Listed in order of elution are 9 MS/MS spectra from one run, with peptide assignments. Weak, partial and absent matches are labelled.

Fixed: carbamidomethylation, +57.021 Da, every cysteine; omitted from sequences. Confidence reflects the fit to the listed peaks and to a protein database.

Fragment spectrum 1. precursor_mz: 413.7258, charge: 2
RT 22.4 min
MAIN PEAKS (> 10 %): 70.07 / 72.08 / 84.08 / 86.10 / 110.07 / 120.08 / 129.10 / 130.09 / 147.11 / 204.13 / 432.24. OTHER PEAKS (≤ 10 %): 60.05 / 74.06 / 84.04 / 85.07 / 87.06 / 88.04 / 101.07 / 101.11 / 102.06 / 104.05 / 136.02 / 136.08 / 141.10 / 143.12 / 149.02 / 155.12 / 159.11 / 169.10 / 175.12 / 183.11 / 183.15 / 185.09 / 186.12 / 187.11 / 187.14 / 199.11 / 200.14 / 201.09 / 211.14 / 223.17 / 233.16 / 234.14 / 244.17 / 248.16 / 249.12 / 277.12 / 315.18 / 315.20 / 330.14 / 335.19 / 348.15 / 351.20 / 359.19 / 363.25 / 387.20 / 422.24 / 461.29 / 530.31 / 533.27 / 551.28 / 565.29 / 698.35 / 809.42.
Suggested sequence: KFEAFGK [0.99]
Bond coverage: 6 of 6 | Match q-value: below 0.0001 | Protein's organism: Schistosoma mansoni | Neutral mass: 825.437 Da | Residues the ladder does not order: none
Ion assignments:
- imm. E-H2O, 84.04
- imm. K-NH3, 84.08
- a1, 101.11
- imm. E, 102.06
- imm. F, 120.08
- y1-H2O, 129.10
- y1-NH3, 130.09
- y1, 147.11
- y2-H2O, 186.12
- y2-NH3, 187.11
- y2, 204.13
- FEA-H2O internal, 330.14
- FEA internal, 348.15
- y3, 351.20
- b3-H2O, 387.20
- y4, 422.24
- y5-H2O, 533.27
- y5, 551.28
- y6, 698.35

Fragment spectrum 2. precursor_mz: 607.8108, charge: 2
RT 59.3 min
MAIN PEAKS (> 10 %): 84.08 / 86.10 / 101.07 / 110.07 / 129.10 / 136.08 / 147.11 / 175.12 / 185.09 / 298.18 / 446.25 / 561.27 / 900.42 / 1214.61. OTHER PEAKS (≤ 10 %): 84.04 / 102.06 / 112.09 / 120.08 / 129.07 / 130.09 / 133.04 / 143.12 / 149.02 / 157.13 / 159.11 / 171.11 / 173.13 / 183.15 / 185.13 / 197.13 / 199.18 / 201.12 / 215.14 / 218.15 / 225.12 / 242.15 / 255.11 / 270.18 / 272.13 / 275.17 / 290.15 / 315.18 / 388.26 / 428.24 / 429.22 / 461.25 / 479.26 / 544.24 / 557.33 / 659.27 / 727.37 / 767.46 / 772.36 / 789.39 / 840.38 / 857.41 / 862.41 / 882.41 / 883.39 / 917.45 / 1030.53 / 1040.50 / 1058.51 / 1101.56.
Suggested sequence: (ac)-AAIQLDDRDR [0.99]
Bond coverage: 8 of 9 | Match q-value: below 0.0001 | Protein's organism: Schistosoma mansoni | Neutral mass: 1213.607 Da | Residues the ladder does not order: L5-D6
Ion assignments:
- imm. L/I, 86.10
- imm. Q, 101.07
- imm. R-NH3, 112.09
- AI-CO internal, 157.13
- y1, 175.12
- b2, 185.09
- AI internal, 185.13
- IQ internal, 242.15
- a3, 270.18
- y2-H2O, 272.13
- y2, 290.15
- b3, 298.18
- y3-H2O, 428.24
- y3-NH3, 429.22
- y3, 446.25
- y4-NH3, 544.24
- y4, 561.27
- y5-NH3, 659.27
- y6-NH3, 772.36
- y6, 789.39
- y7-NH3, 900.42
- y7, 917.45
- y8, 1030.53
- b9, 1040.50
- y9, 1101.56
- precursor, 1214.61

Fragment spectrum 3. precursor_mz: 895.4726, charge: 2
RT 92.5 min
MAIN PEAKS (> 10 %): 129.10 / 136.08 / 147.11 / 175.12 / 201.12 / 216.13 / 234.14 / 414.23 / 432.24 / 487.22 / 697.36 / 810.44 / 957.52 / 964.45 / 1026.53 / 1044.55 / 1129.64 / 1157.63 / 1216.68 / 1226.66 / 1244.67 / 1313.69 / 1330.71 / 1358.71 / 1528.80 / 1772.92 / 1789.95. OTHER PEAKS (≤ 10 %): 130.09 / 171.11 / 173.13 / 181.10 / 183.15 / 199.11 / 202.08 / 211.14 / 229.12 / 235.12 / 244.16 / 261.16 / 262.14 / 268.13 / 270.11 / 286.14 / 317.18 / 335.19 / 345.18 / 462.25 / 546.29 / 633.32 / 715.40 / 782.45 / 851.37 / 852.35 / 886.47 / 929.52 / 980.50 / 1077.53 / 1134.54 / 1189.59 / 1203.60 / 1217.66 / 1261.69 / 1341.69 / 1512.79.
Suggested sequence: NSERPIIFSLSNPTSK [0.99]
Bond coverage: 12 of 15 | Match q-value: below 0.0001 | Protein's organism: Schistosoma mansoni | Neutral mass: 1788.931 Da | Residues the ladder does not order: N1-S2, E3-R4, P5-I6
Ion assignments:
- y1-H2O, 129.10
- y1-NH3, 130.09
- y1, 147.11
- PT-CO internal, 171.11
- SL-CO internal, 173.13
- PT-H2O internal, 181.10
- PI-CO internal, 183.15
- PT internal, 199.11
- SL internal, 201.12
- b2, 202.08
- PI internal, 211.14
- y2-H2O, 216.13
- y2, 234.14
- PTS-H2O internal, 268.13
- PTS internal, 286.14
- y3-H2O, 317.18
- y3, 335.19
- y4-H2O, 414.23
- y4, 432.24
- b4, 487.22
- y5, 546.29
- y6, 633.32
- b6, 697.36
- a7, 782.45
- b7, 810.44
- precursor-H2O++, 886.47
- a8, 929.52
- b8, 957.52
- y9, 980.50
- b9-H2O, 1026.53
- b9, 1044.55
- a10, 1129.64
- b10, 1157.63
- b11-H2O, 1226.66
- b11, 1244.67
- a12, 1330.71
- b12-NH3, 1341.69
- b12, 1358.71
- precursor, 1789.95

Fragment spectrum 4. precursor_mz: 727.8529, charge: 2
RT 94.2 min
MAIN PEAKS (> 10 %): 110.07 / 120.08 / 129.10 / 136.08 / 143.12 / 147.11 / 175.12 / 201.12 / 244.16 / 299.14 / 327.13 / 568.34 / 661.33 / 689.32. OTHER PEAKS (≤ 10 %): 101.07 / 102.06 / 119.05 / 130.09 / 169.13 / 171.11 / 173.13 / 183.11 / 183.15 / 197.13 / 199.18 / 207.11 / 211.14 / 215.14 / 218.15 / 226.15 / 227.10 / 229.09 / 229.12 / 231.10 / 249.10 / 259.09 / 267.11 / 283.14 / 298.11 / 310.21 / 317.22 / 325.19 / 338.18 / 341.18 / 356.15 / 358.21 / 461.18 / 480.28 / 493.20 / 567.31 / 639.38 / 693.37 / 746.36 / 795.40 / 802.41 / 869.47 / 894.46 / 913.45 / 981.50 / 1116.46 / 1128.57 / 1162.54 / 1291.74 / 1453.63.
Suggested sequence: YYFSVNNSYVAK [0.99]
Bond coverage: 10 of 11 | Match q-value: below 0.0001 | Protein's organism: Schistosoma mansoni | Neutral mass: 1453.691 Da | Residues the ladder does not order: none
Ion assignments:
- imm. F, 120.08
- y1-H2O, 129.10
- y1-NH3, 130.09
- imm. Y, 136.08
- VA-CO internal, 143.12
- y1, 147.11
- VA internal, 171.11
- y2-NH3, 201.12
- y2, 218.15
- NN internal, 229.09
- a2, 299.14
- y3, 317.22
- b2, 327.13
- y6++, 341.18
- y4, 480.28
- y5, 567.31
- y7, 795.40
- y8, 894.46
- y9, 981.50
- y10, 1128.57

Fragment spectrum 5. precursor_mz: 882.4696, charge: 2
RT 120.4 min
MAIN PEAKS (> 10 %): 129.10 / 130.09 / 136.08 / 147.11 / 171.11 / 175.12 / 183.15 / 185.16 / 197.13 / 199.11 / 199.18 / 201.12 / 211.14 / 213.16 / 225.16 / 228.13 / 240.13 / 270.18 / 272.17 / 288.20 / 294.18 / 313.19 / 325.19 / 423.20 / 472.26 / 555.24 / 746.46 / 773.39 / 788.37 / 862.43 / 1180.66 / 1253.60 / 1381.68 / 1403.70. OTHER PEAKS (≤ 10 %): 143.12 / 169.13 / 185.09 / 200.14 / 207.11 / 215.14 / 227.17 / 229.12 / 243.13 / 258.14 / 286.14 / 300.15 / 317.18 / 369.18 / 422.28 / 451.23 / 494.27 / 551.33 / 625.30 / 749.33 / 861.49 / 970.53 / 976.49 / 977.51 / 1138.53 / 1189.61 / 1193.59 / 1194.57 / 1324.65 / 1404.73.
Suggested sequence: VGIIGGSGFDDPNLFKK [0.98]
Bond coverage: 7 of 16 | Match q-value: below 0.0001 | Protein's organism: Schistosoma mansoni | Neutral mass: 1762.925 Da | Residues the ladder does not order: V1-I3, G6-D10, P12-L14, F15-K16
Ion assignments:
- a2, 129.10
- y1-NH3, 130.09
- y1, 147.11
- IGG internal, 228.13
- b3, 270.18
- PNL internal, 325.19
- y3, 422.28
- PNLF internal, 472.26
- y6, 746.46
- y7, 861.49
- y12, 1324.65
- y13, 1381.68

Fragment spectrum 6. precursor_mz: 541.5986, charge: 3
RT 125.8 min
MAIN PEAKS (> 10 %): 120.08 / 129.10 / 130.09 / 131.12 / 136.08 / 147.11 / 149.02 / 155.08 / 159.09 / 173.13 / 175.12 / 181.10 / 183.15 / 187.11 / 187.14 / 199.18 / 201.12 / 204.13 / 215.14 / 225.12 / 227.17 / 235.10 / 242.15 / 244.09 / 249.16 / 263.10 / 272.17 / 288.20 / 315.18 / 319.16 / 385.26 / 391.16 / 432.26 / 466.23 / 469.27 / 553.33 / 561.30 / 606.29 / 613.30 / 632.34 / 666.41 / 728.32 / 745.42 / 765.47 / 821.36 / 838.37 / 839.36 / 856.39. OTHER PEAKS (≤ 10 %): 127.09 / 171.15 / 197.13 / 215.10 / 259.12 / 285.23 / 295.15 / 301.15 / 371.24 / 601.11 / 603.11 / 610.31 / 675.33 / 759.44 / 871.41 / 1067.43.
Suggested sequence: YCFCNIVLQLHR [0.90]
Bond coverage: 4 of 11 | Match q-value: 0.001 | Protein's organism: Schistosoma mansoni | Neutral mass: 1621.774 Da | Residues the ladder does not order: Y1-I6, Q9-H11
Ion assignments:
- imm. F, 120.08
- imm. Y, 136.08
- y1, 175.12
- y2-NH3, 295.15
- y4, 553.33
- y5, 666.41
- y6, 765.47

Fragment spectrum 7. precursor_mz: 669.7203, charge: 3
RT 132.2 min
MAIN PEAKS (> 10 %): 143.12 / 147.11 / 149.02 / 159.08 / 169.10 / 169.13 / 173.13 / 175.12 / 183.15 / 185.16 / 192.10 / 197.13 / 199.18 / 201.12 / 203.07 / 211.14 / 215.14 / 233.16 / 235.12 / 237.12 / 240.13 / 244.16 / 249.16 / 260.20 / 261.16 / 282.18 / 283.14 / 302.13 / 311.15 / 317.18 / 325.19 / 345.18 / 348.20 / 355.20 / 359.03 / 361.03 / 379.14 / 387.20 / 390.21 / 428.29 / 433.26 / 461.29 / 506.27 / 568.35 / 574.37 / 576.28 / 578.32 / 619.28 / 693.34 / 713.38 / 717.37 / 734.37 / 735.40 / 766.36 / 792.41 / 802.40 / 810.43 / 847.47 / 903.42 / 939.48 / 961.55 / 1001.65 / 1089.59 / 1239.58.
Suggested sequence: SDVVFACVKPHILLPALK [0.90]
Bond coverage: 6 of 17 | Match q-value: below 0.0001 | Neutral mass: 2006.139 Da | Residues the ladder does not order: S1-D2, V4-K9, P10-L14, P15-A16
Ion assignments:
- y1, 147.11
- b2, 203.07
- y2, 260.20
- b3, 302.13
- y4, 428.29
- y9, 1001.65

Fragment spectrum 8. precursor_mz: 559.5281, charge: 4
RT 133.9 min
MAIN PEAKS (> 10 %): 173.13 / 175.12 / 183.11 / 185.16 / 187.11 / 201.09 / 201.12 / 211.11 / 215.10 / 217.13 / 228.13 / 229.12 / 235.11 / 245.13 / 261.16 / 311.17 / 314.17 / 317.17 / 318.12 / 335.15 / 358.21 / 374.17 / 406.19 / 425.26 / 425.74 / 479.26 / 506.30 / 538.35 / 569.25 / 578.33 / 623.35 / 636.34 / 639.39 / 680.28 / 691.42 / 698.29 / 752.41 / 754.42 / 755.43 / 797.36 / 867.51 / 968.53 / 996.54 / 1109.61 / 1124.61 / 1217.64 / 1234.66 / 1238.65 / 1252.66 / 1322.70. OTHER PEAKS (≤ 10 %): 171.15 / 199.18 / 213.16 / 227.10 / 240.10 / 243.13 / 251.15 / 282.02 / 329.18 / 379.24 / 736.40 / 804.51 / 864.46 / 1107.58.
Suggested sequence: KLHPEFPFIEAEVEYACR [0.99]
Bond coverage: 11 of 17 | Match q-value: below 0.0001 | Neutral mass: 2234.083 Da | Residues the ladder does not order: K1-H3, P4-F6, P7-F8, A11-E12
Ion assignments:
- y1, 175.12
- IEA internal, 314.17
- y2-NH3, 318.12
- y2, 335.15
- PEF internal, 374.17
- b3, 379.24
- y3, 406.19
- y4, 569.25
- y5-H2O, 680.28
- y5, 698.29
- b6, 752.41
- y6, 797.36
- a8, 968.53
- b8, 996.54
- b9, 1109.61
- b10, 1238.65

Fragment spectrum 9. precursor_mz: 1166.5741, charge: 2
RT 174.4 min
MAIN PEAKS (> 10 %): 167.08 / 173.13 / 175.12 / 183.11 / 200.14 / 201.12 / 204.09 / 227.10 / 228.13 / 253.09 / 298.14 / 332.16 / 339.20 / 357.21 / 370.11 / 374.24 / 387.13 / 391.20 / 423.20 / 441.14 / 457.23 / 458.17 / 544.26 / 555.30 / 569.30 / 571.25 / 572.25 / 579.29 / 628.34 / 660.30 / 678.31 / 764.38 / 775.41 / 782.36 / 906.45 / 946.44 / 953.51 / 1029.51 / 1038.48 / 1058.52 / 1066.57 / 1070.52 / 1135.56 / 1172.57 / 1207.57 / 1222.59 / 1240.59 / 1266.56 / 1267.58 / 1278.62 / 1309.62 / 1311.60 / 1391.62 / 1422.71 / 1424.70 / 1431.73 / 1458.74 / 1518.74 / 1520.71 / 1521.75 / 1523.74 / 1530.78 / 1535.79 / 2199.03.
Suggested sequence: WSADDLNVHDLSLTDYINIK [0.60]
Neutral mass: 2331.134 Da
Ion assignments:
- y3-NH3, 357.21
- y3, 374.24
- b9, 1038.48
- y9, 1066.57
- b11, 1266.56
- y12, 1431.73
- y13, 1530.78

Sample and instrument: Organism(s): Schistosoma mansoni. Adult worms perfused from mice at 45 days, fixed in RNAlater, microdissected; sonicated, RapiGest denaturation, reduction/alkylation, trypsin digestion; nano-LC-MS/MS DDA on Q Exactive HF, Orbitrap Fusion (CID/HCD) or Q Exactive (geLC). The sample: material: male posterior third (back end); time: adult, 45 days after mouse infection; sex: male. The digestion used trypsin.